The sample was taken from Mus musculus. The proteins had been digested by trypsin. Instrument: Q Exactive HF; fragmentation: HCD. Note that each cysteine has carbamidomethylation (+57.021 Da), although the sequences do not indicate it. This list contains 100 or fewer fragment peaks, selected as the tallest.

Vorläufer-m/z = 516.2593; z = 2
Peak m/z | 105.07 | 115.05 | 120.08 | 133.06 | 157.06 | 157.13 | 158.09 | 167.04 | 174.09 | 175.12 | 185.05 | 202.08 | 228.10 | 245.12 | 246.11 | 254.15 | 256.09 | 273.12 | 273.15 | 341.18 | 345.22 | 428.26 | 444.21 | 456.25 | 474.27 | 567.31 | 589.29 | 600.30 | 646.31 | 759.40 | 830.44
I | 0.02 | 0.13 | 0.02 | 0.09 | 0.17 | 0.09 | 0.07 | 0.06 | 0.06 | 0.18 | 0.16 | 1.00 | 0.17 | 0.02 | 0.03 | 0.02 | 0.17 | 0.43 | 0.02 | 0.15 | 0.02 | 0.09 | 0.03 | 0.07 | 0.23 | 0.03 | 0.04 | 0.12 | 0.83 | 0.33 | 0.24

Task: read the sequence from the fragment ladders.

Neutral mass 1030.504 Da (precursor m/z 516.2593, 2+).

In the y series, reading runs from the C-terminus and begins at water plus a proton (19.018):
y1 175.12: +156.10 = R
y3 345.22: +170.10 = a mass that would fit A + V, or G + L/I
y4 474.27: +129.05 = a gap consistent with E
y5 589.29: +115.02 = D
y6 646.31: +57.02 = G
y7 759.40: +113.09 = L/I
y8 830.44: +71.04 = A
From the last y ion up to MH+: 201.07 = a mass that would fit N + S

For the b series, read from the N-terminus and start from a proton (1.007):
b2 202.08: +201.07 = a mass that would fit N + S
b3 273.12: +71.04 = A

The steps fix (201.07 Da)ALGD(129.05 Da)(170.10 Da)R, where a mass stands for residues that they leave open. Each L may be isoleucine.

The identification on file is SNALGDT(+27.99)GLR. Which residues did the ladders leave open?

SN accounts for the 201.07 gap (calc. 201.075).
T(+27.99) accounts for the 129.05 gap (calc. 129.043).
GL accounts for the 170.10 gap (calc. 170.106).
The whole peptide comes to 1030.504 Da, against 1030.504 measured.

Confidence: 0.90
Identified fragments:
ion	m/z
b2	202.08
y6	646.31
b3	273.12
y7	759.40
y8	830.44
y4	474.27
y1	175.12
b3-NH3	256.09
b2-NH3	185.05
y1-NH3	158.09
y4-H2O	456.25
a2	174.09
y5	589.29
a3	245.12
y3	345.22